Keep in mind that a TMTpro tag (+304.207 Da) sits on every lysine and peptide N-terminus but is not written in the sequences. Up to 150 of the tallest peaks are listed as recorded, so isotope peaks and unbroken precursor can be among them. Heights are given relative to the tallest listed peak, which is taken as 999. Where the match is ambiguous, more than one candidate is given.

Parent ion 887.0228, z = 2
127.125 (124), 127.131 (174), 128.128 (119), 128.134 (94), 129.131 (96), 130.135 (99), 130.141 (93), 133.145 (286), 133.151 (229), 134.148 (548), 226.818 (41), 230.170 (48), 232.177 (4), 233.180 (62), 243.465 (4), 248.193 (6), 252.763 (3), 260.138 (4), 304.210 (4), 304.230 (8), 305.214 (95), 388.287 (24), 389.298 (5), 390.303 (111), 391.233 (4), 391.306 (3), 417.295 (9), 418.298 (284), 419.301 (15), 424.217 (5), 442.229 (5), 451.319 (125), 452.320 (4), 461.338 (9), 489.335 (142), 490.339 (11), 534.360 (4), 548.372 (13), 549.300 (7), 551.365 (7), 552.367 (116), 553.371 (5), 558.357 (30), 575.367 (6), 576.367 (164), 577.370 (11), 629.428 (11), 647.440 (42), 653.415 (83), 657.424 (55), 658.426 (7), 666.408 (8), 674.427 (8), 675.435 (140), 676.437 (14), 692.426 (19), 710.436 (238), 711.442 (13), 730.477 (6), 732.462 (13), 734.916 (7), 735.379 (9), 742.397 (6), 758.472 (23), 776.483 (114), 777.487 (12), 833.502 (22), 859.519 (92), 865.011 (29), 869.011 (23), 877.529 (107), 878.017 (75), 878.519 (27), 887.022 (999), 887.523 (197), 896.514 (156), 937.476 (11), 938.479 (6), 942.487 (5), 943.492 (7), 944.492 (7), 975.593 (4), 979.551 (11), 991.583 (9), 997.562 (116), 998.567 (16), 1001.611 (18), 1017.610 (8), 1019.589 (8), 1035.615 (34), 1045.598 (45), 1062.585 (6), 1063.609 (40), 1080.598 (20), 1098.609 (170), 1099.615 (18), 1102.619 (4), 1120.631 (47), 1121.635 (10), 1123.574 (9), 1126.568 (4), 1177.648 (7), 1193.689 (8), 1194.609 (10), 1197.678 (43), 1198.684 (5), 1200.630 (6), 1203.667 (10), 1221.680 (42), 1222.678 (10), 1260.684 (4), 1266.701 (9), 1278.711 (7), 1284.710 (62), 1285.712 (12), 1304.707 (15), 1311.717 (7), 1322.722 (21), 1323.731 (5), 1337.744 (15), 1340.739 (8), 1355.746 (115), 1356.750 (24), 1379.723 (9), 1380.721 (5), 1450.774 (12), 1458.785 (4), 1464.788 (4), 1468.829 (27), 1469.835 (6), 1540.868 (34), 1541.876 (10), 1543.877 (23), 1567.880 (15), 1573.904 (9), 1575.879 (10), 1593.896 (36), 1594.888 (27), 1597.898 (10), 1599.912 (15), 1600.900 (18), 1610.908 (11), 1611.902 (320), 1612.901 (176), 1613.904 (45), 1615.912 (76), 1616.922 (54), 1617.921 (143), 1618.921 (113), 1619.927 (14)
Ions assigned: 451.319 y1 | 552.367 y2 | 653.415 y3 | 710.436 y4 | 896.514 y5 | 997.562 y6 | 1098.609 y7 | 1197.678 y8 | 1284.710 y9 | 1355.746 y10 | 418.298 b1 | 489.335 b2 | 576.367 b3 | 675.435 b4 | 776.483 b5 | 877.529 b6 | 1063.609 b7 | 1120.631 b8 | 1221.680 b9 | 1322.722 b10 | 534.360 y2-H2O | 692.426 y4-H2O | 979.551 y6-H2O | 1080.598 y7-H2O | 1266.701 y9-H2O | 1337.744 y10-H2O | 558.357 b3-H2O | 657.424 b4-H2O | 758.472 b5-H2O | 859.519 b6-H2O | 1045.598 b7-H2O | 1102.619 b8-H2O | 1203.667 b9-H2O | 1304.707 b10-H2O | 390.303 a1 | 461.338 a2 | 548.372 a3 | 647.440 a4 | 1035.615 a7 | 1193.689 a9 | 878.017 prec-H2O(2+) | 887.022 prec(2+) | 305.214 intact tag | 127.125 tag reporter | 127.131 tag reporter | 128.128 tag reporter | 128.134 tag reporter | 129.131 tag reporter | 130.135 tag reporter | 130.141 tag reporter | 133.145 tag reporter | 133.151 tag reporter | 134.148 tag reporter | 391.306 a1 M+1 | 419.301 b1 M+1 | 452.320 y1 M+1 | 490.339 b2 M+1 | 553.371 y2 M+1 | 577.370 b3 M+1 | 658.426 b4-H2O M+1 | 676.437 b4 M+1 | 711.442 y4 M+1 | 777.487 b5 M+1 | 878.519 prec-H2O(2+) M+1 | 887.523 prec(2+) M+1 | 998.567 y6 M+1 | 1099.615 y7 M+1 | 1121.635 b8 M+1 | 1198.684 y8 M+1 | 1222.678 b9 M+1 | 1285.712 y9 M+1 | 1323.731 b10 M+1 | 1356.750 y10 M+1
Putative peptide: IASVTTWGTTK [near certain]
Modified residues: only the fixed ones | Calculated mass: 1772.0329 Da | Error: -1.1 ppm | Share of listed intensity explained: 78% | Bonds covered: 10 of 10 | Measured neutral mass: 1772.031 Da | Order not shown by the fragments: none

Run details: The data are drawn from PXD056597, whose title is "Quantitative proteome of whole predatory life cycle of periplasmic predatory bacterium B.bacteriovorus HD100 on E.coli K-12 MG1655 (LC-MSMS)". The sample was prepared from Bdellovibrio bacteriovorus HD100. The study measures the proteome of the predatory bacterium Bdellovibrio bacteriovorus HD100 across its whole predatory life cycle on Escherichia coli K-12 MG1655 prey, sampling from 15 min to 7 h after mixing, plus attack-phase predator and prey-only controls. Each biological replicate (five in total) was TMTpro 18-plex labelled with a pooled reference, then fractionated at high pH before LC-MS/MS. Sample conditions: strain: HD100 and K-12 MG1655; material: cell pellet; genotype: wild type; medium: Ca/HEPES buffer. Enzymatic digestion was performed using trypsin. The data come from Orbitrap Fusion Lumos.